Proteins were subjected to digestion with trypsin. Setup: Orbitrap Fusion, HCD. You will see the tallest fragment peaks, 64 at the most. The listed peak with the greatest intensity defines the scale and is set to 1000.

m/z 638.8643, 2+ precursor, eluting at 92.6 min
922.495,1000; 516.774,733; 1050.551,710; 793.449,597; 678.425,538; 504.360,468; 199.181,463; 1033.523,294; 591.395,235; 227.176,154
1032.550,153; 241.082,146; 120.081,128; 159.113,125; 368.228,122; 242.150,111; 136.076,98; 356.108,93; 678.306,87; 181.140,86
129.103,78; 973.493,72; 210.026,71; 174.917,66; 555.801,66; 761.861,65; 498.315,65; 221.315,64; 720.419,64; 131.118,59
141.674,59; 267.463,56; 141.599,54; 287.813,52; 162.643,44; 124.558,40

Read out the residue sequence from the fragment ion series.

Precursor neutral mass is 1275.714 Da (m/z 638.8643, charge state 2+).

In the y series, reading runs from the C-terminus and begins at water plus a proton (19.018):
y1 181.140: +162.122 = R(+6.02)
y? 504.360: +323.220 = unidentified residues
y? 591.395: +87.035 = S
y? 678.425: +87.030 = S
y? 793.449: +115.024 = D
y? 922.495: +129.046 = E
y? 1050.551: +128.056 = Q
From the last y ion to the intact peptide (MH+): 226.17 = a mass that would fit L/I + L/I

Result: <226.17>QEDSS<323.220>R[Label:13C(6)], incomplete where a mass is shown.

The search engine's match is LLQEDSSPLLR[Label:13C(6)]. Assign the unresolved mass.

LL accounts for the 226.17 gap (calc. 226.168).
PLL accounts for the 323.220 gap (calc. 323.221).
Whole peptide: calculated 1275.713 Da, measured 1275.714.

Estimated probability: 99%
Fragment ions: 181.14: y1; 199.18: a2; 227.18: b2; 242.15: LQ internal; 504.36: y4; 516.77: y9-18(2+); 591.40: y5; 678.43: y6; 793.45: y7; 922.50: y8; 1032.55: y9-18; 1033.52: y9-17; 1050.55: y9